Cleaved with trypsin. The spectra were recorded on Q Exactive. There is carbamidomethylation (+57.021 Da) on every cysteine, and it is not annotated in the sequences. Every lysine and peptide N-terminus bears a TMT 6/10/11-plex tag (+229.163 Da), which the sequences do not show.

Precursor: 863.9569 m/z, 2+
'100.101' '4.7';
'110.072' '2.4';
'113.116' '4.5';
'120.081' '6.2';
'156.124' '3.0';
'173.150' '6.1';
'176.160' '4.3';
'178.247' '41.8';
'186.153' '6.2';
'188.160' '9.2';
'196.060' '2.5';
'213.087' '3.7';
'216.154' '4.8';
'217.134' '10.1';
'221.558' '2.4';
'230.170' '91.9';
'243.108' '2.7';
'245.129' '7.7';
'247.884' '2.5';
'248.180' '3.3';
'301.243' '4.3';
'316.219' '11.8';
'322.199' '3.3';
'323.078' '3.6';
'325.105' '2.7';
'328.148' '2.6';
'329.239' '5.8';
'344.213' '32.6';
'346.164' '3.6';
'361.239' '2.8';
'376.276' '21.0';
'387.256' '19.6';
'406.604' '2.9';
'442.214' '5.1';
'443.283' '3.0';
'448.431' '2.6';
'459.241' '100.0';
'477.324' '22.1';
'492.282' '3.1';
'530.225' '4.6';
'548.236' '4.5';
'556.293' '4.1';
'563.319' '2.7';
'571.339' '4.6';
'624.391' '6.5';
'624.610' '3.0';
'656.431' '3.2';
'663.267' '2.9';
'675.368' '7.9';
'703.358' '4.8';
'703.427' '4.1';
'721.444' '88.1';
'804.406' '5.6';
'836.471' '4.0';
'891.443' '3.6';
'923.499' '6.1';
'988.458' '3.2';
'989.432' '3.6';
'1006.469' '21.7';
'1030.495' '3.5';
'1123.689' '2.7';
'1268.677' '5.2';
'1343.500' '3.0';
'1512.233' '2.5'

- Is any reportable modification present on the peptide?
  Negative.

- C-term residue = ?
  The residue is lysine (K).

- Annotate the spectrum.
  m/z 376.276: y1 +K
m/z 477.324: y2 +T
m/z 624.391: y3 +F
m/z 721.444: y4 +P
m/z 836.471: y5 +D
m/z 923.499: y6 +S
m/z 1268.677: y9 +PFT
m/z 344.213: b1 +N
m/z 459.241: b2 +D
m/z 556.293: b3 +P
m/z 703.358: b4 +F
m/z 804.406: b5 +T
m/z 891.443: b6 +S
m/z 1006.469: b7 +D
m/z 703.427: y4-H2O
m/z 442.214: b2-NH3
m/z 988.458: b7-H2O
m/z 316.219: a1
m/z 675.368: a4
m/z 213.087: DP internal
m/z 217.134: PF-CO internal
m/z 245.129: PF internal
m/z 548.236: PFTSD internal
m/z 120.081: immonium F
m/z 230.170: cleaved tag

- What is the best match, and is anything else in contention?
  NDPFTSDPFTK [near certain]

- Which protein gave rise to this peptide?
  Epidermal growth factor receptor substrate 15-like 1 (EPS15L1, Q9UBC2), residues 684 to 694.

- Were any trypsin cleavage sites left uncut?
  No missed cleavages.

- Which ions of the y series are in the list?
  y1, y2, y3, y4, y5, y6 and y9.

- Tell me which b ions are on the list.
  b1, b2, b3, b4, b5, b6 and b7.